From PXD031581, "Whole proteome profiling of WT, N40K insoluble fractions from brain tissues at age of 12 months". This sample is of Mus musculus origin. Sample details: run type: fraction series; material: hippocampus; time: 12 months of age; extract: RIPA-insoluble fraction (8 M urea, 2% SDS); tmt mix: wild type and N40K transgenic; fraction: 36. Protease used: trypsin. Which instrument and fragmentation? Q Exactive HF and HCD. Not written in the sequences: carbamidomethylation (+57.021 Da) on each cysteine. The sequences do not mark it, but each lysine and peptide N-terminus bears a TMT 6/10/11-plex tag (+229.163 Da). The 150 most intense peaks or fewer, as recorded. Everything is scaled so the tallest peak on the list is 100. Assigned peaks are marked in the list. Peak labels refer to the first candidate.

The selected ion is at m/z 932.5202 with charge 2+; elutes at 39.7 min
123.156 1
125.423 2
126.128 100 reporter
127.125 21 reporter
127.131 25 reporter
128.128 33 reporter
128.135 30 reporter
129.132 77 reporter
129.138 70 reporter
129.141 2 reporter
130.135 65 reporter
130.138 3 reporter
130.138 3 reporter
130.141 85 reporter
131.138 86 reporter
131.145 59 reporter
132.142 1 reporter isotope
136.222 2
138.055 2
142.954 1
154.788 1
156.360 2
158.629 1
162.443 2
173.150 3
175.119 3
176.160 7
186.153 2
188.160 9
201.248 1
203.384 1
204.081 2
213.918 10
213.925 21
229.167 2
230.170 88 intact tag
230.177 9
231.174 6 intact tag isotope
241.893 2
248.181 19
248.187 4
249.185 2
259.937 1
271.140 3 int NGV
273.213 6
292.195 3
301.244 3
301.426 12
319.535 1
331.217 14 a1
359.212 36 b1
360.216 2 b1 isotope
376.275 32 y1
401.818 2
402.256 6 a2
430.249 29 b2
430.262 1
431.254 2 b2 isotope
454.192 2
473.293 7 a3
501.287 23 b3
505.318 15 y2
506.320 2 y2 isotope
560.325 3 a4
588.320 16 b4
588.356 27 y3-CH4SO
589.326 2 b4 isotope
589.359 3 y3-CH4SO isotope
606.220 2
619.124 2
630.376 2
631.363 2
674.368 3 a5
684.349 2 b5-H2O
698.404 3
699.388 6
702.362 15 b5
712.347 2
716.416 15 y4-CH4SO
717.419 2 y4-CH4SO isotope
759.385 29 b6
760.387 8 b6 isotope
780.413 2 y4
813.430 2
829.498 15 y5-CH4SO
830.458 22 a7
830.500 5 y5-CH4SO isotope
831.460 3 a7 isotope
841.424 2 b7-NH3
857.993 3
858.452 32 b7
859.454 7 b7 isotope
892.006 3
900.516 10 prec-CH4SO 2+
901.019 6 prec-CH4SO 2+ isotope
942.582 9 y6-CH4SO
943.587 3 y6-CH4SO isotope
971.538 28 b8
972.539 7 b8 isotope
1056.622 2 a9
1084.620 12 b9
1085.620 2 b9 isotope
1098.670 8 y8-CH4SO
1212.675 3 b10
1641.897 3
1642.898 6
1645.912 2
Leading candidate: EAASNGVLIQM(ox)EK
Confidence: secure, 99%
Theoretical neutral mass: 1863.0177 Da
Mass error: +4.3 ppm
Matched intensity: 87%
Bonds covered: 12 of 12
Protein match: Cerebellin-1 (Cbln1, Q9R171)
Location: 151-163
Species: Mus musculus
Residues the ladder does not order: none